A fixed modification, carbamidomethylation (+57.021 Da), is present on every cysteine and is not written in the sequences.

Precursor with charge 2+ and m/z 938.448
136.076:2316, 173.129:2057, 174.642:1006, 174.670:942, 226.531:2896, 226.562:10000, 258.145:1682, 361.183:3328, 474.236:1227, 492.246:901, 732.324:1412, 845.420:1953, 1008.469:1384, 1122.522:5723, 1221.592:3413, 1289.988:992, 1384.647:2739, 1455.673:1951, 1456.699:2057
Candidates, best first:
  SLGYAYVNYLNAADGER	confident
Mods: none
Elemental formula: C83H122N22O28
Calculated mass: 1874.8799 Da
Explained intensity: 63%
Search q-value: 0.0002
Measured neutral mass: 1874.881 Da
Matched peaks:
Y immonium: 136.076
a2+: 173.129
b3+: 258.145
y3+: 361.183
b5-H2O+: 474.236
b5+: 492.246
y7+: 732.324
y8+: 845.420
y9+: 1008.469
y10+: 1122.522
y11+: 1221.592
y12+: 1384.647
y13+: 1455.673

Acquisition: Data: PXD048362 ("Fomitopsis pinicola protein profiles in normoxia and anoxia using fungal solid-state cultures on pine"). The analysed material came from Fomitopsis pinicola. Shotgun proteomics compared the brown-rot fungus Fomitopsis pinicola grown in solid-state culture on pine wood under normoxia (air) and anoxia (nitrogen). The aim was to characterise the molecular changes, including wood-degrading enzymes, induced by each atmosphere. Proteolysis was carried out with trypsin. Instrument used: Orbitrap Exploris 480.